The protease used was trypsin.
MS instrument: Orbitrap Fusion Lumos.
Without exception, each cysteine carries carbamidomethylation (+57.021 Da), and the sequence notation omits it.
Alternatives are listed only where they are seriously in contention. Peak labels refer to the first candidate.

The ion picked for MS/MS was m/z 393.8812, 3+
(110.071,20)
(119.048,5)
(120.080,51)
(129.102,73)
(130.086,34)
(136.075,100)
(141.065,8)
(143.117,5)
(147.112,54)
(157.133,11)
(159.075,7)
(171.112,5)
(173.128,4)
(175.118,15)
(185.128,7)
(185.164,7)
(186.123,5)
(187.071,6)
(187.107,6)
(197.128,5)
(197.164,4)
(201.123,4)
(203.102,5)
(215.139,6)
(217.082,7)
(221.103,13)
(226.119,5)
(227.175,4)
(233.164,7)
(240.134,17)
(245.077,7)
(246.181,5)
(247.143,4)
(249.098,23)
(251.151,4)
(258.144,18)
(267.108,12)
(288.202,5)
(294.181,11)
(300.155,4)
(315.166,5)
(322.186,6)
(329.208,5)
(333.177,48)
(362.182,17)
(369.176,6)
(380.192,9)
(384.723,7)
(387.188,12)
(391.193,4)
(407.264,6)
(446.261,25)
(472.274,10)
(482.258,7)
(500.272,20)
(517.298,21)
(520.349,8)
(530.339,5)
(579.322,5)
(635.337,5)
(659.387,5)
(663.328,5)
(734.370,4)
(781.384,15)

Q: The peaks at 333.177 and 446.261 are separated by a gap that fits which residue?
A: The two peaks differ by 113.084; this matches leucine or isoleucine (L/I), residue mass 113.084.

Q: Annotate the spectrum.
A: y1 +K at 147.112 | y3 +GE at 333.177 | y4 +I at 446.261 | y5 +A at 517.298 | b2 +KE at 258.144 | b3 +E at 387.188 | b4 +I at 500.272 | b5 +Y at 663.328 | b6 +A at 734.370 | y1-H2O at 129.102 | y1-NH3 at 130.086 | y3-H2O at 315.166 | b2-H2O at 240.134 | b3-H2O at 369.176 | b4-H2O at 482.258 | a4 at 472.274 | a5 at 635.337 | internal IG-CO at 143.117 | internal AI-CO at 157.133 | internal GE-CO at 159.075 | internal IG at 171.112 | internal AI at 185.128 | internal GE at 187.071 | internal IGE at 300.155 | imm Y at 136.075

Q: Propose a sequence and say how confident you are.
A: KEEIYAIGEK
Confidence: very high

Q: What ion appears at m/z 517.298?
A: Ion: y5. m/z: 517.298. Corresponds to the last 5 residues (AIGEK), charge 1+.

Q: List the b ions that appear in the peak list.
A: b2, b3, b4, b5 and b6.

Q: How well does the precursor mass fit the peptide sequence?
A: The error is +2.9 ppm relative to the theoretical m/z of 393.8800.

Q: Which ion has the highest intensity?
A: m/z 136.075 corresponds to imm Y, i.e. the immonium ion of tyrosine.